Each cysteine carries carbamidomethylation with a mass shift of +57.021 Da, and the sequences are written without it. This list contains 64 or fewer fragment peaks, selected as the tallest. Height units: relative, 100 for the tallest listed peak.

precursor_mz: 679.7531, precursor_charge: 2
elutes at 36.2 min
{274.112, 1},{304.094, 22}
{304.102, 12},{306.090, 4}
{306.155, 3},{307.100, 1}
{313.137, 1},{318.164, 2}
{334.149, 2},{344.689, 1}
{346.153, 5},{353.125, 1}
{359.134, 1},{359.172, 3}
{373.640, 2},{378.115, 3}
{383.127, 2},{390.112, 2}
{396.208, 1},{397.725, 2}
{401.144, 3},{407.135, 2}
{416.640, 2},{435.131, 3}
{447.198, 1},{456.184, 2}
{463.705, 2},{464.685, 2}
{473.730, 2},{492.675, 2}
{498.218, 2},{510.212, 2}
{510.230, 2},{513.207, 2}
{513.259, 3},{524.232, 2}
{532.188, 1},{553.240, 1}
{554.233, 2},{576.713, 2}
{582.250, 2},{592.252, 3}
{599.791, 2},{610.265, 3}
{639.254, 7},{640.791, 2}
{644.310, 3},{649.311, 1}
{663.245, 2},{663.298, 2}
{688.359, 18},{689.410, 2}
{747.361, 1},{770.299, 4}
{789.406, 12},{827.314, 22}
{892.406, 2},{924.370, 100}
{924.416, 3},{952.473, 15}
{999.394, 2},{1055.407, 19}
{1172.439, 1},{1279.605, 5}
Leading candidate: GMDMPGMDMSMR
Estimated confidence: 99%
Mods: none | Elemental formula: C51H87N15O18S5 | Theoretical neutral mass: 1357.4957 Da | Error: -3.0 ppm | Bond coverage: 7 of 11 | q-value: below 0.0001 | Source protein: Multicopper oxidase PcoA (CCNA_01015, A0A0H3C598)
Labelled peaks: y2 = 306.155, y4 = 524.232, y5 = 639.254, y6 = 770.299, y7 = 827.314, y8 = 924.370, y9 = 1055.407, b3 = 304.094, b4 = 435.131, b5 = 532.188, y10-H2O²⁺ = 576.713, internal MDM = 378.115, internal DMPG = 401.144

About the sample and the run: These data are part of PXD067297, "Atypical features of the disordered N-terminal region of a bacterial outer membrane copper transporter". Species sampled: Caulobacter vibrioides NA1000. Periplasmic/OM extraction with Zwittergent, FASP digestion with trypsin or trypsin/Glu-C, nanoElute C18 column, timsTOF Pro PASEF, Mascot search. Recorded for this sample: strain: NA1000; medium: PYE. The protease here was trypsin. The mass spectrometer used for acquisition was timsTOF Pro.